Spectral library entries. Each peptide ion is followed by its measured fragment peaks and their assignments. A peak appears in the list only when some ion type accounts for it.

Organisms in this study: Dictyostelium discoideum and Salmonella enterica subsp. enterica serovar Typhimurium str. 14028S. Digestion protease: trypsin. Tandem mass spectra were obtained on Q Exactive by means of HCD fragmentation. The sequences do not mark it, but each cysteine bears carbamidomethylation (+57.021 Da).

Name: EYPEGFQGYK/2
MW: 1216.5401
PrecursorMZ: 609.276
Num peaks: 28
101.0711 6 immonium Q
102.0551 6 a1
120.0805 17 immonium F
129.1019 17 y1-H2O
130.0861 11 y1-NH3
136.0752 37 immonium Y
147.1124 22 y1
159.0765 6 int EG-CO
187.0711 8 int EG
199.1068 28 int PE-CO
227.1015 24 int PE
265.1173 90 a2
275.1027 6 b2-H2O
284.1230 11 int PEG
293.1129 8 b2
310.1750 5 y2
367.1967 13 y3
431.1931 5 int PEGF
454.2186 8 y8-H2O++
463.2224 100 y8++
478.2306 2 y4-NH3
495.2527 7 y4
559.2489 8 int PEGFQ
699.3436 57 y6
810.3806 9 y7-H2O
828.3841 46 y7
907.4263 2 y8-H2O
925.4377 58 y8
Probability correct: 0.99

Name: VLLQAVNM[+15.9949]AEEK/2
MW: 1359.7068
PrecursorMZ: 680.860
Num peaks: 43
101.0710 8 immonium Q
129.1020 9 y1-H2O
130.0857 4 y1-NH3
147.1124 8 y1
185.1643 83 a2
199.1797 9 int LL-CO
200.1025 4 int QA
213.1590 100 b2
227.1743 7 int LL
242.1490 34 int LQ
258.1437 6 y2-H2O
262.0840 4 int NM[+15.9949]
276.1544 9 y2
299.1701 5 int QAV
313.1859 12 int LQA
326.2428 12 b3
355.2326 6 int LLQ
387.1862 6 y3-H2O
405.1968 4 y3
412.2546 6 int LQAV
426.2669 4 int LLQA
462.1642 3 int NM[+15.9949]AE
476.2339 10 y4
497.3425 3 a5
509.2348 17 y9-H2O++
518.2415 4 y9++
525.3373 6 b5
559.2701 4 y5-CH4SO
574.7779 3 y10++
623.2679 7 y5
673.3127 14 y6-CH4SO
720.2883 4 y6-NH3
737.3107 32 y6
772.3815 15 y7-CH4SO
836.3786 28 y7
843.4180 31 y8-CH4SO
907.4152 64 y8
971.4747 13 y9-CH4SO
1017.4586 5 y9-H2O
1018.4504 20 y9-NH3
1035.4753 23 y9
1084.5568 17 y10-CH4SO
1148.5579 18 y10
Probability correct: 0.99

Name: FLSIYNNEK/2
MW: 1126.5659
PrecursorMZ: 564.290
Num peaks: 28
102.0548 1 immonium E
120.0805 100 immonium F
129.1020 10 y1-H2O
130.0855 4 y1-NH3
136.0752 10 immonium Y
147.1121 9 y1
173.1278 13 int LS-CO
201.1231 9 int LS
229.0924 1 int NN
233.1637 88 a2
258.1440 3 y2-H2O
261.1585 20 b2
278.1119 4 int YN
330.1800 9 b3-H2O
348.1905 5 b3
364.1875 1 int SIY
373.1695 4 y3-NH3
390.1955 11 y3
487.2108 4 y4-NH3
504.2354 13 y4
521.1951 2 int YNNE
650.2744 5 y5-NH3
667.3026 33 y5
780.3795 9 y6
849.3983 4 y7-H2O
850.3829 5 y7-NH3
867.4164 65 y7
980.4877 5 y8
Probability correct: 0.99

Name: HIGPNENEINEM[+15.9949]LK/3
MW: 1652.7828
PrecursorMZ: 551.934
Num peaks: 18
102.0551 42 immonium E
110.0711 39 immonium H
129.1018 100 y1-H2O
130.0863 25 y1-NH3
147.1122 55 y1
223.1545 20 a2
251.1485 31 b2
260.1964 7 y2
308.1701 18 b3
472.2722 7 y4-CH4SO
519.2671 23 b5
586.3149 21 y5-CH4SO
648.3096 8 b6
650.3170 33 y5
762.3387 14 b7
763.3891 20 y6
875.4208 24 y7-NH3
891.3873 15 b8
Probability correct: 0.99

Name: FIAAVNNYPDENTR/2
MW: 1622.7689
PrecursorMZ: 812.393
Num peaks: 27
120.0806 32 immonium F
143.0812 4 int AA
175.1186 13 y1
214.1185 4 int VN
229.0936 6 int NN
233.1640 68 a2
242.1498 15 int AAV
256.1660 5 int IAA
261.1589 44 b2
276.1620 3 y2
332.1958 56 b3
355.2325 3 int IAAV
390.2051 9 y3
392.1534 4 int NNY
403.2337 26 b4
519.2494 29 y4
634.2760 4 y5
731.3301 100 y6
876.4144 4 b8-NH3
894.3934 38 y7
1008.4374 30 y8
1105.4417 10 y9-NH3
1122.4778 86 y9
1221.5460 33 y10
1292.5735 17 y11
1346.5984 5 y12-NH3
1363.6156 38 y12
Probability correct: 0.99